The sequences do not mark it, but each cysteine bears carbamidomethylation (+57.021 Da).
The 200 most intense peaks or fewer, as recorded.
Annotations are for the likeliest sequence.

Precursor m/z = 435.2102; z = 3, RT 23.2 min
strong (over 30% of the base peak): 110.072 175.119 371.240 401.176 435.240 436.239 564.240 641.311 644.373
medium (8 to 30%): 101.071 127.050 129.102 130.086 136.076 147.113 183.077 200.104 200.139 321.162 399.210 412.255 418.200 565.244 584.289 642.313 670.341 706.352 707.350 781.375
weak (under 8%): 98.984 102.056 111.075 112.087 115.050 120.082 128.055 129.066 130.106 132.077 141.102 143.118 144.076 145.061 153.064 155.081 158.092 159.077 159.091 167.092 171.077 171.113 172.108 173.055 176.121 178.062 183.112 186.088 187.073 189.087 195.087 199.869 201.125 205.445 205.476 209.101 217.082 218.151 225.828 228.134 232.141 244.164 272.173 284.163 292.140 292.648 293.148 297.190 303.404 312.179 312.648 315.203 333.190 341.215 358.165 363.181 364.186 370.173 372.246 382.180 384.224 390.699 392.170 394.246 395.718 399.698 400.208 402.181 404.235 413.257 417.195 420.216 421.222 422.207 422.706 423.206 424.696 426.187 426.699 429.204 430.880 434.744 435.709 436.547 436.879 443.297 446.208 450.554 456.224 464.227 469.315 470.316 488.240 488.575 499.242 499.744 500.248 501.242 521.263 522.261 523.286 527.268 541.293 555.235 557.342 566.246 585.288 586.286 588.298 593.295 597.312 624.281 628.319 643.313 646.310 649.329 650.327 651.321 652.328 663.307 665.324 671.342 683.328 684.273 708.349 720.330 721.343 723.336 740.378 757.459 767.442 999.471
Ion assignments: 564.240 b4; 110.072 imm(H); 641.311 y6; 401.176 b3; 175.119 y1; 136.076 imm(Y); 565.244 b4 M+1; 399.210 y3; 642.313 y6 M+1; 321.162 y6^2; 584.289 y5; 101.071 imm(Q); 663.307 b5; 402.181 b3 M+1; 111.075 imm(H) M+1; 624.281 y6-17; 720.330 b6; 112.087 imm(R-17); 158.092 y1-17; 312.179 y2; 527.268 y4; 585.288 y5 M+1; 102.056 imm(E); 382.180 y3-17; 643.313 y6 M+2; 176.121 y1 M+1; 566.246 b4 M+2; 429.204 precursor-18^3; 740.378 y7; 312.648 y6-17^2; 586.286 y5 M+2; 292.648 y5^2
Peptide call: REDYVGGQSHR, 99%
Chemical formula: C53H82N20O19; Precursor mass error: +1.7 ppm; Matched intensity: 32%; Source protein: E3 ubiquitin-protein ligase RBBP6 (RBBP6, Q7Z6E9); Position in protein: 880-890; Order not fixed by the main ion series: R1-D3

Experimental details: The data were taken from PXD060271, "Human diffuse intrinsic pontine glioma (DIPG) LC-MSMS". Organism: Homo sapiens. Conditions of this sample: material: cells; extract: anti-Flag immunoprecipitation. Proteins were subjected to digestion with trypsin. The peptide ions were fragmented by HCD; the mass spectrometer was Q Exactive HF.